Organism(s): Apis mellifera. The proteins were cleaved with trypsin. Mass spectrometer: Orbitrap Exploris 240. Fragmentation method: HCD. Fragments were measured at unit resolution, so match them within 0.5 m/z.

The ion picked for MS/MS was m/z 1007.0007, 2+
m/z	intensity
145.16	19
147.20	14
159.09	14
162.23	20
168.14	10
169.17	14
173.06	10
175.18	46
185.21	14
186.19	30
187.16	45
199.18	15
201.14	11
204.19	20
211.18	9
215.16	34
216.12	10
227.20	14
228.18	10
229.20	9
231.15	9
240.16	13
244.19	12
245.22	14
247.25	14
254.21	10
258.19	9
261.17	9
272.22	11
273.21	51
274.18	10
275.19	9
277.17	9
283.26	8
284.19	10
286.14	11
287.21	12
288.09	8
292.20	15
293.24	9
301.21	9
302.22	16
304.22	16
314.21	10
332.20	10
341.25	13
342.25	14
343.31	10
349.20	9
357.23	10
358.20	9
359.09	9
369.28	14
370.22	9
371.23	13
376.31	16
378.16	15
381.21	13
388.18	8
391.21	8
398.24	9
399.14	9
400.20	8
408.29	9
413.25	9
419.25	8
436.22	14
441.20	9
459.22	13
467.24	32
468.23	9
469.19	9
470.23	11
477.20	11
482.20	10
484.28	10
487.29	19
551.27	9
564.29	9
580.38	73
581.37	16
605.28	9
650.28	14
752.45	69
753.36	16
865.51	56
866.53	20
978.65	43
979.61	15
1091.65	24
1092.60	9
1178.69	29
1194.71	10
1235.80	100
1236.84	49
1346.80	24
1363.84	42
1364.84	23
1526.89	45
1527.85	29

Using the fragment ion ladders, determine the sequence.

In neutral form, the 2+ precursor at m/z 1007.0007 has a mass of 2011.987 Da.

y series read C-terminus first; origin at water plus a proton (19.018):
y1 175.18: +156.16 = R
y2 304.22: +129.04 = E
y3 467.24: +163.02 = Y
y4 580.38: +113.14 = L/I
y6 752.45: +172.07 = a mass that would fit A + T, or D + G
y7 865.51: +113.06 = L/I
y8 978.65: +113.14 = L/I
y9 1091.65: +113.00 = L/I
y10 1178.69: +87.04 = S
y11 1235.80: +57.11 = G
y12 1363.84: +128.04 = K/Q
y13 1526.89: +163.05 = Y
Delta (MH+ - last y): 486.10 = residues left unassigned

b ions in order from the N-terminus, measured from a proton (1.007):
b2 215.16: +214.15 = a mass that would fit D + V, or L/I + T
b3 302.22: +87.06 = S
b4 359.09: +56.87 = G
b5 487.29: +128.20 = K/Q
b6 650.28: +162.99 = Y

Combined: [214.15 Da]SG(K/Q)Y(K/Q)GSLLL[172.07 Da]LYER. These steps give only the mass of each gap. Leu and Ile weigh the same, so both are written L.

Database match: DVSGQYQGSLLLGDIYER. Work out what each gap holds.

DV weighs 214.095, for the gap of 214.15.
GD weighs 172.048, for the gap of 172.07.
The whole peptide comes to 2011.985 Da, against 2011.987 measured.

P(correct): 99%
Explained peaks: {"175.18": "y1", "304.22": "y2", "467.24": "y3", "580.38": "y4", "752.45": "y6", "865.51": "y7", "978.65": "y8", "1091.65": "y9", "1178.69": "y10", "1235.80": "y11", "1363.84": "y12", "1526.89": "y13", "215.16": "b2", "302.22": "b3", "359.09": "b4", "487.29": "b5", "650.28": "b6", "287.21": "y2-NH3", "1346.80": "y12-NH3", "284.19": "b3-H2O", "341.25": "b4-H2O", "469.19": "b5-H2O", "470.23": "b5-NH3", "187.16": "a2", "459.22": "a5", "468.23": "y3 M+1", "581.37": "y4 M+1", "753.36": "y6 M+1", "866.53": "y7 M+1", "979.61": "y8 M+1", "1092.60": "y9 M+1", "1236.84": "y11 M+1", "1364.84": "y12 M+1", "1527.85": "y13 M+1"}